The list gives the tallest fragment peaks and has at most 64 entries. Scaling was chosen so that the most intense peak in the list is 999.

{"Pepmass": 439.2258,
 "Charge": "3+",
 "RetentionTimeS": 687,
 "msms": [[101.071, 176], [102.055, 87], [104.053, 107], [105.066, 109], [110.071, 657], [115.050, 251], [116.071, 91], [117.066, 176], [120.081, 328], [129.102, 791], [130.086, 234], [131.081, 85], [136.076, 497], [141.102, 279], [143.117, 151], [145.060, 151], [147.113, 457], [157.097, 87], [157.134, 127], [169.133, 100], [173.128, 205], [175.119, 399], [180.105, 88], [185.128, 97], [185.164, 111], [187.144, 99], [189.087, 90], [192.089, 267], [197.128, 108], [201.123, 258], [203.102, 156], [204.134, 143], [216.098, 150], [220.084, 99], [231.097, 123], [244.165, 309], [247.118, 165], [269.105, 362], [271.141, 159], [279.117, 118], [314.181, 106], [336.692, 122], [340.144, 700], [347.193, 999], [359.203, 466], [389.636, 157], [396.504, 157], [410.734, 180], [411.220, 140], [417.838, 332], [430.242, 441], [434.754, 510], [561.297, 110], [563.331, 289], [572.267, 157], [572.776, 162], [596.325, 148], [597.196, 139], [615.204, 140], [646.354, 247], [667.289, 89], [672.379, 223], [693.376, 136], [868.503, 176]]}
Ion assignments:
175.119  y1 +R
359.203  y3 +PS
180.105  y3++
430.242  y4 +A
672.379  y5 +K[GG]
336.692  y5++
868.503  y7 +PV
434.754  y7++
145.060  b2 +GS
117.066  a2
Matches:
1) GSDSTPVK[GG]APSR: 0.99
PTMs: a diglycine remnant of ubiquitin on K8; Formula: C53H90N18O21; Monoisotopic mass: 1314.6528 Da; Error: +2.1 ppm; Matched intensity: 19%; Cleavages seen: 6 of 11; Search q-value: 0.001

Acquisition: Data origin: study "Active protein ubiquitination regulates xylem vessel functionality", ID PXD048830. The sample was taken from Arabidopsis thaliana. Sample conditions: material: seedling; treatment: dexamethasone (DEX); dose: 10 uM; time: 6 h; medium: Murashige and Skoog medium; extract: ubiquitin remnant (K-ε-GG) peptide immunoprecipitation. The proteins had been digested by trypsin. MS2 spectra: HCD, acquired on Q Exactive Plus.